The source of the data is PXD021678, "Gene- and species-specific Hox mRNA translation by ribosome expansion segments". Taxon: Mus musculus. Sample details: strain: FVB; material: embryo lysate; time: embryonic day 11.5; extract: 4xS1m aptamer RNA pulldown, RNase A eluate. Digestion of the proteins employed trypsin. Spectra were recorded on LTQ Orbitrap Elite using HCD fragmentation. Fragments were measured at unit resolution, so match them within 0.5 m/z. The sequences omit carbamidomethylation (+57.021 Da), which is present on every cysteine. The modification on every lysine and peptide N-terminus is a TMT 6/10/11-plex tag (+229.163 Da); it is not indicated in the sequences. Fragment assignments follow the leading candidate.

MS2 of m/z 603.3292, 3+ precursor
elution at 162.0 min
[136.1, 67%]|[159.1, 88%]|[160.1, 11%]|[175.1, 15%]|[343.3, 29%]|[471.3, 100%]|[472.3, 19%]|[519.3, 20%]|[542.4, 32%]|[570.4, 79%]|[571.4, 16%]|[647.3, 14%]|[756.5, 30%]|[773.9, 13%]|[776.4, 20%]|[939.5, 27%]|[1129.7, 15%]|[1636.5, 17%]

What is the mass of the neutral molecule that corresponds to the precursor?
The calculation (m/z − 1.00728) × 3 returns 1806.966 Da.

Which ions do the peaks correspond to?
| m/z | ion |
|---|---|
| 175.1 | y1 +R |
| 519.3 | y4 +VNM |
| 647.3 | y5 +Q |
| 776.4 | y6 +E |
| 939.5 | y7 +Y |
| 343.3 | b1 +I |
| 471.3 | b2 +Q |
| 570.4 | b3 +V |
| 756.5 | b4 +W |
| 542.4 | a3 |
| 136.1 | imm. Y |
| 159.1 | imm. W |
| 472.3 | b2 isotope |
| 571.4 | b3 isotope |

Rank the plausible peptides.
IQVWLYEQVNMR
Conf.: 0.99